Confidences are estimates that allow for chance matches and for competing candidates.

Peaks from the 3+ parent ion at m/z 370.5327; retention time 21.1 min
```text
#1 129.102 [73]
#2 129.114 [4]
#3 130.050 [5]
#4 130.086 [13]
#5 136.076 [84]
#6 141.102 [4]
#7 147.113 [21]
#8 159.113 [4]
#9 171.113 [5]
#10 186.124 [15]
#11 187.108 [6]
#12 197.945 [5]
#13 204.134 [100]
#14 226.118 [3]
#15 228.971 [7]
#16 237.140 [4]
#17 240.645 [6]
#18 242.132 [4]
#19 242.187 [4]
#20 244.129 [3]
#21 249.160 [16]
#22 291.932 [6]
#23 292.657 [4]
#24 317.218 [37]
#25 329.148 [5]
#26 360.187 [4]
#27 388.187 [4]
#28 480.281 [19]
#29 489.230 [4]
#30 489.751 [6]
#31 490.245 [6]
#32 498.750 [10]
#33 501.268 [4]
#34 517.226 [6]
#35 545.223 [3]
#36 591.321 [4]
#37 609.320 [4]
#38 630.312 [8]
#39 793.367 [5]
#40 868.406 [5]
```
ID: LKDGSEYIGK, probability 99%
Modified residues: none; Theoretical neutral mass: 1108.5764 Da; Matched intensity: 85%; Bonds covered: 7 of 9; Neutral mass: 1108.576 Da; Order not fixed by the main ion series: D3-S5
Fragment assignments:
mz,ion
147.11,y1
204.13,y2
317.22,y3
159.11,y3 2+
480.28,y4
240.65,y4 2+
609.32,y5
868.41,y8
498.75,y9 2+
242.19,b2
501.27,b5
630.31,b6
793.37,b7
129.10,y1-H2O
130.09,y1-NH3
186.12,y2-H2O
187.11,y2-NH3
591.32,y5-H2O
489.75,y9-H2O 2+
490.25,y9-NH3 2+
242.13,b5-H2O 2+
388.19,b7-H2O 2+
171.11,internal IG
244.13,internal KD
136.08,imm. Y

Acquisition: The sample: organism: Metallosphaera javensis; material: whole cells; treatment: none (host monoculture). Digested with trypsin. Fragmentation was carried out by HCD, with Orbitrap Exploris 480 as the instrument.